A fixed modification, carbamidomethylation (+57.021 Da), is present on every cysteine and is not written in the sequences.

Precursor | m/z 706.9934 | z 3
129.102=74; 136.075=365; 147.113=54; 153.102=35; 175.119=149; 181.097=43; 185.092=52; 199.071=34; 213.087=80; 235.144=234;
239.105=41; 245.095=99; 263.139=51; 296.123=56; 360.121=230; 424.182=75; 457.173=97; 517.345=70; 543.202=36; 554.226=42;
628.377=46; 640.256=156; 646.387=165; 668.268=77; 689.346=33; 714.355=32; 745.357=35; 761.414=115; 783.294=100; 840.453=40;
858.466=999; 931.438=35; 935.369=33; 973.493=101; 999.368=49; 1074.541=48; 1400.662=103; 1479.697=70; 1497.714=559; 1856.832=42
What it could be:
1. VYPM(ox)DPPNDTDPDETIKR (99%)
Mass error: +0.4 ppm
Explained intensity: 86%
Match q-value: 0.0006
Order not shown by the fragments: V1-Y2, P3-D5, P7-D9, T15-K17
Peaks accounted for:
858.47 y7
1497.71 y13
136.08 Imm-Y
235.14 a2
360.12 internal PM(ox)D
646.39 y5
640.26 internal PPNDTD
175.12 y1
761.41 y6
1400.66 y12
973.49 y8
245.10 internal PM(ox)
457.17 internal PM(ox)DP
213.09 internal DP
668.27 internal PM(ox)DPPN
424.18 internal DPPN
517.35 y4
1479.70 y13-H2O
185.09 internal DP-CO
263.14 b2
1074.54 y9
628.38 y5-H2O
554.23 internal PM(ox)DPP
1856.83 y16
840.45 y7-H2O
543.20 internal PNDTD

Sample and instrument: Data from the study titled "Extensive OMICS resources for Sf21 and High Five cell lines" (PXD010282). The study's record names Spodoptera frugiperda and Trichoplusia ni. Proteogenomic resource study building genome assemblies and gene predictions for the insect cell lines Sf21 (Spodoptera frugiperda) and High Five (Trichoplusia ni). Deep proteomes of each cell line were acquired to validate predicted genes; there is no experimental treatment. The sample: strain: Sf21; material: cells; extract: tryptic peptides, high pH reversed-phase prefractionated; method: MaxQuant Andromeda peak list, HCD FTMS. Proteins were proteolysed with trypsin. Charge deconvolution was applied to those fragments whose charge was readable.